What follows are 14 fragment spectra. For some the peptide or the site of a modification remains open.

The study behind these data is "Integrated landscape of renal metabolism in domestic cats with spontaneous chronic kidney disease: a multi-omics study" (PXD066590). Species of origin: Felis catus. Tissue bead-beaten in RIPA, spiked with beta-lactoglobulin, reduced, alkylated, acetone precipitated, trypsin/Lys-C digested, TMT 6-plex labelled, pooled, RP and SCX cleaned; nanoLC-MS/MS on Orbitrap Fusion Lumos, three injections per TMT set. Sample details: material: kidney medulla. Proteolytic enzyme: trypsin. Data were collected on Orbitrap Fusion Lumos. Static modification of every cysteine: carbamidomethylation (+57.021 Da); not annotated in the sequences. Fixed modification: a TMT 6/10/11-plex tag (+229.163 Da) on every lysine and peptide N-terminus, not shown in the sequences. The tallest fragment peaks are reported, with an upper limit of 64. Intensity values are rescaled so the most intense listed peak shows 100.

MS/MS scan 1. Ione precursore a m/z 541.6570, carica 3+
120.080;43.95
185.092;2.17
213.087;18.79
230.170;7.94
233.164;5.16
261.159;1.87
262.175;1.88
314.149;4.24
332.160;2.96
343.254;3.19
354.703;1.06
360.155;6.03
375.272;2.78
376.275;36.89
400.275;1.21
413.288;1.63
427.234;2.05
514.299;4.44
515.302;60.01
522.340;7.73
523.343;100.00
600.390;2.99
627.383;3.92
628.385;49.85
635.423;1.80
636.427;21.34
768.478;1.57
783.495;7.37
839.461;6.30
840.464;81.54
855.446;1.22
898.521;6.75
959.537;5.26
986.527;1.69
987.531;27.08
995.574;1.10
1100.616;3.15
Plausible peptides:
1. LGDIPDFLFK, secure, 99%
Molecular formula: C73[13C]8H125N13[15N]2O19
Identified fragments: immonium F (120.080), internal-PD-CO (185.092), internal-PD (213.087), intact tag (230.170), internal-FL-CO (233.164), internal-FL (261.159), y2^2 (262.175), b1 (343.254), internal-PDF (360.155), y1 (376.275), b2 (400.275), b3 (515.302), y2 (523.343), a4 (600.390), b4 (628.385), y3 (636.427), y4 (783.495), b6 (840.464), y5 (898.521), a7 (959.537), b7 (987.531), y6 (995.574), b8 (1100.616)

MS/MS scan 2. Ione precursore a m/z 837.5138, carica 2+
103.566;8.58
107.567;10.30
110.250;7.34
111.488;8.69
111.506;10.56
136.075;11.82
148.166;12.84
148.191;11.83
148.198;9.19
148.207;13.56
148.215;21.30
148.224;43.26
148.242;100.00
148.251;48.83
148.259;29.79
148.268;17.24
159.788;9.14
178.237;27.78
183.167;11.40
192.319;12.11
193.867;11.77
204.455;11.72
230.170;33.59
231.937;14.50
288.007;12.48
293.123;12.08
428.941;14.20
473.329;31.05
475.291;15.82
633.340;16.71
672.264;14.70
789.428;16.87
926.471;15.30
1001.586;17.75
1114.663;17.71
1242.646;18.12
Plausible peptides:
1. SGSTAVGVLISPK, probable, 90%
Molecular formula: C69[13C]8H134N16[15N]2O22
Identified fragments: intact tag (230.170), y2 (473.329), b5 (633.340), b7 (789.428), b9 (1001.586), b10 (1114.663)

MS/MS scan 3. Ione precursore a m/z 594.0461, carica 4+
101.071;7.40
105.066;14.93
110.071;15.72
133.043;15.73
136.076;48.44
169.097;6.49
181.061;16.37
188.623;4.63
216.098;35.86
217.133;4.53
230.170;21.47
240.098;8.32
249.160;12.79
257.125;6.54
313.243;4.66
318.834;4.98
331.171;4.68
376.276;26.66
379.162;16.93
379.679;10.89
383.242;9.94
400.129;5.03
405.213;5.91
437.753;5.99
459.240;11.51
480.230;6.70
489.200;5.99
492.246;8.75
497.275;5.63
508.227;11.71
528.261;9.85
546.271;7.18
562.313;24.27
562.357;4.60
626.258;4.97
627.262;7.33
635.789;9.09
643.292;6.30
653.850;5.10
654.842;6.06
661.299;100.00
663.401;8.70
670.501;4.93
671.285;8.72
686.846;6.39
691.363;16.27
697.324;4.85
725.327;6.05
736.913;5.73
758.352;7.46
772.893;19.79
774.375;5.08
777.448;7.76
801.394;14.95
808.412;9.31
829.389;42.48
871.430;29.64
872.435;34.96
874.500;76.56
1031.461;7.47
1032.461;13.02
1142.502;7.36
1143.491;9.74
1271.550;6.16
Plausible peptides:
1. NDSDPAYGQQGHPNTWK, secure, 99%
Molecular formula: C98[13C]8H155N27[15N]2O33
Identified fragments: immonium Q (101.071), immonium H (110.071), immonium Y (136.076), internal-PA (169.097), internal-NT (216.098), intact tag (230.170), internal-QQ (257.125), y1 (376.276), y5^2 (437.753), b2 (459.240), y6-H2O^2 (497.275), b3-H2O (528.261), b3 (546.271), y2 (562.357), b4-H2O (643.292), y9-H2O^2 (653.850), b4 (661.299), y3 (663.401), y10^2 (691.363), b5 (758.352), y11^2 (772.893), y4 (777.448), a6 (801.394), y12^2 (808.412), b6 (829.389), y5 (874.500), b8-H2O (1031.461)

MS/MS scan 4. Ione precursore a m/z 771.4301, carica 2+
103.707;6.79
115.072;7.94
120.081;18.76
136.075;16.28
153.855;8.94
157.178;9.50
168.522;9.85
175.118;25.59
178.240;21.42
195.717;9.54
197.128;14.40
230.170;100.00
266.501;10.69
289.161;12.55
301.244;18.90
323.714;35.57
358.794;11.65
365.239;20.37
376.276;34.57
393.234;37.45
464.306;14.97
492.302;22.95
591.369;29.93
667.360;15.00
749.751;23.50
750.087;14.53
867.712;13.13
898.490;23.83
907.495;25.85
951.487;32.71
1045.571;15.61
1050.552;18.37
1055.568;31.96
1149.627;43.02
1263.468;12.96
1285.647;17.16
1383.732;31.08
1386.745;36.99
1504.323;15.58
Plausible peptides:
1. YVVYSGLENIR, secure, 99%
Molecular formula: C68[13C]4H113N16[15N]O20
Identified fragments: immonium Y (136.075), y1 (175.118), intact tag (230.170), a1 (365.239), b1 (393.234), a2 (464.306), b2 (492.302), b3 (591.369), b6 (898.490), y8 (951.487), y9 (1050.552), y10 (1149.627)

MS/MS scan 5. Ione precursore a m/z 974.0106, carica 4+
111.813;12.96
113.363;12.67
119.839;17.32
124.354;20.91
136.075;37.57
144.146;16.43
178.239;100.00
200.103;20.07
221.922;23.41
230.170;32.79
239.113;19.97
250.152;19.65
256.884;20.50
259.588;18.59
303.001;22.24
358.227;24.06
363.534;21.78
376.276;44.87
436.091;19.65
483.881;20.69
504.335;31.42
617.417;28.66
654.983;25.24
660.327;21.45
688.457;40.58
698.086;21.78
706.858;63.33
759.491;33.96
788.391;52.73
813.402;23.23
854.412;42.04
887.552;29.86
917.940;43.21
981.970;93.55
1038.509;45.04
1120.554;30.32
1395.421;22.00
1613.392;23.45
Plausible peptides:
1. QLQEQHYQQYMQQLYQAQLAQQQAALQK, probable, 90%
Molecular formula: C166[13C]8H272N46[15N]2O51S
Identified fragments: immonium Y (136.075), internal-QA (200.103), intact tag (230.170), b1 (358.227), y1 (376.276), y2 (504.335), y3 (617.417), y4 (688.457), b9^2 (706.858), y5 (759.491), b10^2 (788.391), y6 (887.552), b12^2 (917.940), b13^2 (981.970), b14^2 (1038.509)

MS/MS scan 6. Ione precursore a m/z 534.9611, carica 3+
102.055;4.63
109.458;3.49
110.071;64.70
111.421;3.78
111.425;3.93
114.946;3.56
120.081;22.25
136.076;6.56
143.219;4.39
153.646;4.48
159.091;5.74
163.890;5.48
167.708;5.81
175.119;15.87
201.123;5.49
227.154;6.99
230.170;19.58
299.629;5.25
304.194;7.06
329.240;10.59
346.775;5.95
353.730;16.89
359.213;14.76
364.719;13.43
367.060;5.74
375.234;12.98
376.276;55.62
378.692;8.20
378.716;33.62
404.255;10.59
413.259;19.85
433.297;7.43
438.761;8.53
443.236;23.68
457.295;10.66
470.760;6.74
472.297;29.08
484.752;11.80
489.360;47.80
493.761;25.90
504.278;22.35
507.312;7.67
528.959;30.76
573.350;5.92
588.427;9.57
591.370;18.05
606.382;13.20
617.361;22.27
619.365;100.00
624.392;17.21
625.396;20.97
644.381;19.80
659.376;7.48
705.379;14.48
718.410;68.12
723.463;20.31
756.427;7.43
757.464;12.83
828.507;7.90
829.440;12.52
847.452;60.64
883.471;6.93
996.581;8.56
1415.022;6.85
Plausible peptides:
1. ELFHETLESLR, secure, 99%
Molecular formula: C69[13C]4H116N17[15N]O22
Identified fragments: immonium E (102.055), immonium H (110.071), immonium F (120.081), y1 (175.119), internal-SL (201.123), intact tag (230.170), b1 (359.213), y3 (375.234), b4^2 (378.716), b5^2 (443.236), b2 (472.297), b6-H2O^2 (484.752), b6^2 (493.761), y4 (504.278), parent-H2O^3 (528.959), a3 (591.370), y5 (617.361), b3 (619.365), y6 (718.410), b4 (756.427), y7-H2O (829.440), y7 (847.452)

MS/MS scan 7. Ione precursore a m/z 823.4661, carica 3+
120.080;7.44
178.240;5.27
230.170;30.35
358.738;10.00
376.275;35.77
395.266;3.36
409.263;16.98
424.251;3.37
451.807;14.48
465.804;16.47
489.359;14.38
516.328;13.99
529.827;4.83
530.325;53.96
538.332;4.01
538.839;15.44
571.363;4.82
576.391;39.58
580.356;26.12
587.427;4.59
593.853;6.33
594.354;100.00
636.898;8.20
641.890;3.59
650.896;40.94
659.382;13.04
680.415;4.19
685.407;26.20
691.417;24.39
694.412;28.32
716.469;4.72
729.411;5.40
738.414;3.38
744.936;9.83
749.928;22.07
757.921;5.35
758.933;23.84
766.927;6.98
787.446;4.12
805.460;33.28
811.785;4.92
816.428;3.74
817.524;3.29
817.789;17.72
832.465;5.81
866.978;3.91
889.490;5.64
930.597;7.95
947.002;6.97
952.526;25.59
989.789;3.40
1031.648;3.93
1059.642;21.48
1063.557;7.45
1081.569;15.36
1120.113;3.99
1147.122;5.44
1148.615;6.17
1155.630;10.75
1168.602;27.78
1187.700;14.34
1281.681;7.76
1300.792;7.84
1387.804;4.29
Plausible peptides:
1. KETLEQLSEFNDSLK, secure, 99%
Molecular formula: C101[13C]12H185N22[15N]3O35
Identified fragments: immonium F (120.080), intact tag (230.170), b2^2 (358.738), y1 (376.275), b3^2 (409.263), b4^2 (465.804), y2 (489.359), b5^2 (530.325), y3 (576.391), b1 (587.427), b6^2 (594.354), b7-H2O^2 (641.890), b7^2 (650.896), b8-H2O^2 (685.407), y4 (691.417), b8^2 (694.412), b2 (716.469), b9-H2O^2 (749.928), b9^2 (758.933), y5-H2O (787.446), y5 (805.460), b3 (817.524), parent-NH3^3 (817.789), b10^2 (832.465), b11^2 (889.490), b4 (930.597), b12^2 (947.002), y6 (952.526), a5 (1031.648), b5 (1059.642), y7-H2O (1063.557), y7 (1081.569), y8 (1168.602), b6 (1187.700), y9 (1281.681), b7 (1300.792)

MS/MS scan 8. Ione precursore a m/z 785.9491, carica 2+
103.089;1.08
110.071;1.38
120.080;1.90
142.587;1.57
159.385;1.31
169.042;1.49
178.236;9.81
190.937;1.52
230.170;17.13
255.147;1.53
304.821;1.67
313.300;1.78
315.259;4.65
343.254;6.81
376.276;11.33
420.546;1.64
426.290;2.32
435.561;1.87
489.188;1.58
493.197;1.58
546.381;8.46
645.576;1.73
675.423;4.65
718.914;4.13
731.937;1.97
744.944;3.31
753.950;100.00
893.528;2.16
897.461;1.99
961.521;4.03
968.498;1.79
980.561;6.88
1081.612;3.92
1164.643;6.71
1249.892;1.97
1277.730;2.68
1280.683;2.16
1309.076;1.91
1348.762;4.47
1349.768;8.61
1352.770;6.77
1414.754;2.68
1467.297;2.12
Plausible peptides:
1. LM[Oxidation]TSFAEGLK, secure, 99%
Molecular formula: C65[13C]8H121N13[15N]2O20S
Identified fragments: immonium F (120.080), intact tag (230.170), a1 (315.259), b1 (343.254), y1 (376.276), b2-CH4SO (426.290), y3 (546.381), y4 (675.423), parent-CH4SO^2 (753.950), y6 (893.528), b7-CH4SO (961.521), y7 (980.561), y8 (1081.612), y9-CH4SO (1164.643)

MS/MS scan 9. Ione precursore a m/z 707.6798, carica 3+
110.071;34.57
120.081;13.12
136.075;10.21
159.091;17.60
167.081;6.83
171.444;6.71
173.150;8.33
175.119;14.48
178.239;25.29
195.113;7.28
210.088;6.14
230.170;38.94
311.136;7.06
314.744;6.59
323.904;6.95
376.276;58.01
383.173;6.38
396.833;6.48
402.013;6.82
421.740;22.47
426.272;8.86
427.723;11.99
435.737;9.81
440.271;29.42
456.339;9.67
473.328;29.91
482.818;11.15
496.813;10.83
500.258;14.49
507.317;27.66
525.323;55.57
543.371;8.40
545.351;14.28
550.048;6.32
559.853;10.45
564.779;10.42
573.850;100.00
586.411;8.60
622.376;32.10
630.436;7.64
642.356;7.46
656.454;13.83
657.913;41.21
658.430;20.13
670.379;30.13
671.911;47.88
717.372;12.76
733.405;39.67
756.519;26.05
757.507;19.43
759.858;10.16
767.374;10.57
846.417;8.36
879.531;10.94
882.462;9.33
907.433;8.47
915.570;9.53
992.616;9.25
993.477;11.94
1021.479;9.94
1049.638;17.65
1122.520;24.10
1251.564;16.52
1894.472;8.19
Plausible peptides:
1. FLQDHEEFENWLER, secure, 99%
Molecular formula: C94[13C]4H138N23[15N]O29
Identified fragments: immonium H (110.071), immonium F (120.081), immonium W (159.091), y1 (175.119), intact tag (230.170), b5^2 (435.737), b6^2 (500.258), b7^2 (564.779), y5 (717.372), b4 (733.405), b10^2 (759.858), y6 (846.417), y7 (993.477), y8 (1122.520), y9 (1251.564)

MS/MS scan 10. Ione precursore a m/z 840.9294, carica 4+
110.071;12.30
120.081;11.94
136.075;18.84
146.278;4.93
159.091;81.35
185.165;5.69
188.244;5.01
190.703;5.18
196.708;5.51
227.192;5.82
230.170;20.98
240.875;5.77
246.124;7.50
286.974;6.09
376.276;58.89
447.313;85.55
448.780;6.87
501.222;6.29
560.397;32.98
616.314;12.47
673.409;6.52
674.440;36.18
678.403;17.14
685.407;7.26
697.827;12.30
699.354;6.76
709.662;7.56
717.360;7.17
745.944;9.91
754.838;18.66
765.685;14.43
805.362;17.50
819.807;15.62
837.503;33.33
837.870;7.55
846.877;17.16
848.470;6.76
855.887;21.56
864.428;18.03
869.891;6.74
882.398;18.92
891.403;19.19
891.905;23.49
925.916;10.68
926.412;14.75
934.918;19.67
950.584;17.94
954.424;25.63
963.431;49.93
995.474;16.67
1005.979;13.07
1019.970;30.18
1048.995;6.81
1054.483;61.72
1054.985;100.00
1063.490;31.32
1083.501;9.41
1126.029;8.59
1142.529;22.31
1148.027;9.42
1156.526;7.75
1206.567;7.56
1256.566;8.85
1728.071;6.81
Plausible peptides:
1. AEADTFMFGGHDTTASGLSWVLYNLAK, secure, 99%
Molecular formula: C147[13C]8H232N34[15N]2O45S
Identified fragments: immonium H (110.071), immonium F (120.081), immonium Y (136.075), immonium W (159.091), intact tag (230.170), y1 (376.276), y2 (447.313), y3 (560.397), b4 (616.314), y4 (674.440), b5-H2O (699.354), b5 (717.360), b12^2 (754.838), b13^2 (805.362), y5 (837.503), b14-H2O^2 (846.877), b14^2 (855.887), b6 (864.428), b15-H2O^2 (882.398), b15^2 (891.403), b15^2 iso1 (891.905), b16-H2O^2 (925.916), b16-H2O^2 iso1 (926.412), b16^2 (934.918), y6 (950.584), b17-H2O^2 (954.424), b17^2 (963.431), b7 (995.474), b18^2 (1019.970), b19-H2O^2 (1054.483), b19-H2O^2 iso1 (1054.985), b19^2 (1063.490), b8 (1142.529), b20^2 (1156.526)

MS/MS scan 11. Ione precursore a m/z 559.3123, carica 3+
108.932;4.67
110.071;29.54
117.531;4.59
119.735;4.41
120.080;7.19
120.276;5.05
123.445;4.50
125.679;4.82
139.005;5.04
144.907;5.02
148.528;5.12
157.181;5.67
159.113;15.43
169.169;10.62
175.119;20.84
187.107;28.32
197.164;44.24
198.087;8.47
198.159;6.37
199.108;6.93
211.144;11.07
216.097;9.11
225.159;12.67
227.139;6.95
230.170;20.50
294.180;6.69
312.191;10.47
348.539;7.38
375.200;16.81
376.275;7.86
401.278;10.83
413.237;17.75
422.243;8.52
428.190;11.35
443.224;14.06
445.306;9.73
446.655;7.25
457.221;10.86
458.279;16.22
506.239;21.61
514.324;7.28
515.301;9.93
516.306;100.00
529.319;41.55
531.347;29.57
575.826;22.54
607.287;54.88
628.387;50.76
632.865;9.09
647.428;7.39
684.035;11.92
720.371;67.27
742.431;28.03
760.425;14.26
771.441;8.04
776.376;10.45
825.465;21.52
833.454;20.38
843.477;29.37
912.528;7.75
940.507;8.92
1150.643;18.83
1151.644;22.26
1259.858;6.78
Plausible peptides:
1. LDAVNTLLTMAER, secure, 99%
Molecular formula: C69[13C]4H127N18[15N]O23S
Identified fragments: y1 (175.119), intact tag (230.170), y3 (375.200), b2 (458.279), y4 (506.239), b3 (529.319), y5 (607.287), b4 (628.387), y6 (720.371), b5 (742.431), b6-H2O (825.465), y7 (833.454), b6 (843.477)

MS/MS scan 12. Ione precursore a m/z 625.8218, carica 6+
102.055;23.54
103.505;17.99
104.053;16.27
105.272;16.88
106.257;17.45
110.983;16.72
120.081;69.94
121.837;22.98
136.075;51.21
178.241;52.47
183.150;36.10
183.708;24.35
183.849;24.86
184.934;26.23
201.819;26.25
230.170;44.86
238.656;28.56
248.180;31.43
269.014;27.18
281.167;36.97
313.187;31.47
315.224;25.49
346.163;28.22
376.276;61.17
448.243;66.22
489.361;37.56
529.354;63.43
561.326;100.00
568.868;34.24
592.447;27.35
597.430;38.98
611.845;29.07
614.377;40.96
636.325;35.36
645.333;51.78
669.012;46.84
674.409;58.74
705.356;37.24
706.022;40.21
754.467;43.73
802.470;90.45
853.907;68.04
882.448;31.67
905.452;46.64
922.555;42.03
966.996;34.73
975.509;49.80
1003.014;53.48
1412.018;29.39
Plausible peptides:
1. M[Oxidation]ALIQMGSVEEAIQALIDLHNHDLGENHHLR, uncertain, 60%
Identified fragments: immonium E (102.055), immonium M (104.053), intact tag (230.170), internal-AIQ (313.187), b2 (448.243), b3 (561.326), b4 (674.409), b5 (802.470), y14^2 (853.907), y16^2 (966.996), y8 (975.509)

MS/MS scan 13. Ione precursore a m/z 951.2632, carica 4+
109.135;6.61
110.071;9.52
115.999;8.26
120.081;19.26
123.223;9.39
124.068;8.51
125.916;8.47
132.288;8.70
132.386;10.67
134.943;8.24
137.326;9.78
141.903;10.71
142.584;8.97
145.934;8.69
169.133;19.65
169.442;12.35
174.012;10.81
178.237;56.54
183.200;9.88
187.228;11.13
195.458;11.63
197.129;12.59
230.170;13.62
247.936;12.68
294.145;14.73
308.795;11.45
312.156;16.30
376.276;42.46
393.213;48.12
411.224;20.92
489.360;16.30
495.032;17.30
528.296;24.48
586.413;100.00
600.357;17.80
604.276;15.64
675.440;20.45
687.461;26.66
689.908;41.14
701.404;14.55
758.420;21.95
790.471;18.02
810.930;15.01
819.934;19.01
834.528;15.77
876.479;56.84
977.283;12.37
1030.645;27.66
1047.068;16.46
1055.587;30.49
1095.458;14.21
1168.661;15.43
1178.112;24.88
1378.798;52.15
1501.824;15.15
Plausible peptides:
1. QIETGPFLEAVSHLPPFFDCLGSPVFTPIK, probable, 90%
Molecular formula: C174[13C]8H275N37[15N]2O47S
Identified fragments: immonium H (110.071), immonium F (120.081), internal-PV-CO (169.133), internal-PV (197.129), intact tag (230.170), y1 (376.276), y2 (489.360), y3 (586.413), b3 (600.357), internal-PPFFD (604.276), y4 (687.461), b4 (701.404), b5 (758.420), b13-H2O^2 (810.930), b13^2 (819.934), y5 (834.528), b14^2 (876.479), y7 (1030.645), b17^2 (1047.068), b19^2 (1178.112), b12 (1501.824)

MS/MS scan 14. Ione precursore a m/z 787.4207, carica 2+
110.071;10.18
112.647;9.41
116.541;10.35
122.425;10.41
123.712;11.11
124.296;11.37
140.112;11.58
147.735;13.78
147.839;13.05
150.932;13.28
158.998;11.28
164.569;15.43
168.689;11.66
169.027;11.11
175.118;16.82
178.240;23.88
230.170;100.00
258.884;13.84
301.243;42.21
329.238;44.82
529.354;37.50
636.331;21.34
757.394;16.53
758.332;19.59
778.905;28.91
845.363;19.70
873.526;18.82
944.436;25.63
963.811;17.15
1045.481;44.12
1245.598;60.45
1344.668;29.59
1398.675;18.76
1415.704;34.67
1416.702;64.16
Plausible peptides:
1. VSLTVSGHTCQR, secure, 99%
Molecular formula: C62[13C]4H113N20[15N]O21S
Identified fragments: immonium H (110.071), y1 (175.118), intact tag (230.170), a1 (301.243), b1 (329.238), b3 (529.354), b10^2 (636.331), y6 (758.332), parent-NH3^2 (778.905), y7 (845.363), b7 (873.526), y8 (944.436), y9 (1045.481), y11 (1245.598)